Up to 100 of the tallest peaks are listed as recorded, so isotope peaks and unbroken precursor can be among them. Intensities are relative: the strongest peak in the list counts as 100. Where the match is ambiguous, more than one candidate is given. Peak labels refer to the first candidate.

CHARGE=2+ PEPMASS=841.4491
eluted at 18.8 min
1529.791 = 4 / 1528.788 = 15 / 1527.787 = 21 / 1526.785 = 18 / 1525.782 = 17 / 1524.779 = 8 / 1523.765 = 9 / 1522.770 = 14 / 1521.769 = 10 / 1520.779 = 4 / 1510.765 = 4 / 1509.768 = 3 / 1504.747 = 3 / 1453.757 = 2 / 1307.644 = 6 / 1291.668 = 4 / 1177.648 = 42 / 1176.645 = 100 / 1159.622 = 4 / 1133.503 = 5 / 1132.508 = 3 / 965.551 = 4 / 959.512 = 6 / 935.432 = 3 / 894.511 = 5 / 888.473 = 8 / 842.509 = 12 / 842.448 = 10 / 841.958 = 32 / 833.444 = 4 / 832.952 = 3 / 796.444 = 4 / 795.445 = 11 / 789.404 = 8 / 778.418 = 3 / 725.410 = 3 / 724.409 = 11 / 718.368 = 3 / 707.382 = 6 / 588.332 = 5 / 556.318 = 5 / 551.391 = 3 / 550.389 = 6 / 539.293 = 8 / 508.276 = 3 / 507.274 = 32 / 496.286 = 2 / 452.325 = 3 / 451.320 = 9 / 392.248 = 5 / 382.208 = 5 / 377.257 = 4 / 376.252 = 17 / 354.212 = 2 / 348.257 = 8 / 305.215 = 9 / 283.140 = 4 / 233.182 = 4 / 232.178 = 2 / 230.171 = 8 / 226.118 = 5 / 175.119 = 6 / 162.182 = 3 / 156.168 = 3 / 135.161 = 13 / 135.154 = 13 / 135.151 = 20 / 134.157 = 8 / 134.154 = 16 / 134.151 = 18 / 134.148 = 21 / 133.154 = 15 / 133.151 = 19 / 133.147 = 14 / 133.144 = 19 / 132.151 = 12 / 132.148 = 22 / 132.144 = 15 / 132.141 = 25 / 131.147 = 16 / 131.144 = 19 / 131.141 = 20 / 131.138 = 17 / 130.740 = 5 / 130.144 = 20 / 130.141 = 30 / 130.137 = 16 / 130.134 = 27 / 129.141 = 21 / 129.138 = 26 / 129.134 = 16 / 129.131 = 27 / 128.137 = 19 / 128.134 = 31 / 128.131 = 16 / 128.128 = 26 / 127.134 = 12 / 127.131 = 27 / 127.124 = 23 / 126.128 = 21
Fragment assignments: [(128.134, "reporter"), (130.141, "reporter"), (129.131, "reporter"), (130.134, "reporter"), (127.131, "reporter"), (129.138, "reporter"), (128.128, "reporter"), (132.141, "reporter"), (127.124, "reporter"), (132.148, "reporter"), (126.128, "reporter"), (129.141, "reporter"), (134.148, "reporter"), (135.151, "reporter"), (130.144, "reporter"), (131.141, "reporter"), (131.144, "reporter"), (128.137, "reporter"), (133.144, "reporter"), (133.151, "reporter"), (134.151, "reporter"), (376.252, "b1"), (131.138, "reporter"), (129.134, "reporter"), (128.131, "reporter"), (134.154, "reporter"), (130.137, "reporter"), (131.147, "reporter"), (132.144, "reporter"), (133.154, "reporter"), (133.147, "reporter"), (135.161, "reporter"), (135.154, "reporter"), (127.134, "reporter"), (132.151, "reporter"), (305.215, "whole tag"), (451.320, "y1"), (134.157, "reporter"), (348.257, "a1"), (550.389, "y2"), (588.332, "b3"), (377.257, "b1 isotope"), (1132.508, "b8"), (551.391, "y2 isotope"), (452.325, "y1 isotope")]
Proposed peptide: [TMTpro]-APDADDQDVK[TMTpro]
Confidence in the match: 90%
Modifications: a TMTpro tag on the N-terminus and a TMTpro tag on K10 | Precursor mass error: +1.2 ppm | Cleavages seen: 4 of 9 | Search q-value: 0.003 | Source protein: Zinc finger protein 830 (ZNF830, Q96NB3) | Species: Homo sapiens | Observed mass: 1680.884 Da

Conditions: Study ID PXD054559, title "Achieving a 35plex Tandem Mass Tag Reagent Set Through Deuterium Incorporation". The sample analysed here came from Homo sapiens. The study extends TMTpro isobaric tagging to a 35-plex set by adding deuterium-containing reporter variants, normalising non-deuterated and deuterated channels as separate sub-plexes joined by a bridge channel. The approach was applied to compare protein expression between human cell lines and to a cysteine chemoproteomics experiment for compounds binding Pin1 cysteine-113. Sample details: material: cells. Protein digestion was performed with trypsin. Peptides were fragmented with HCD.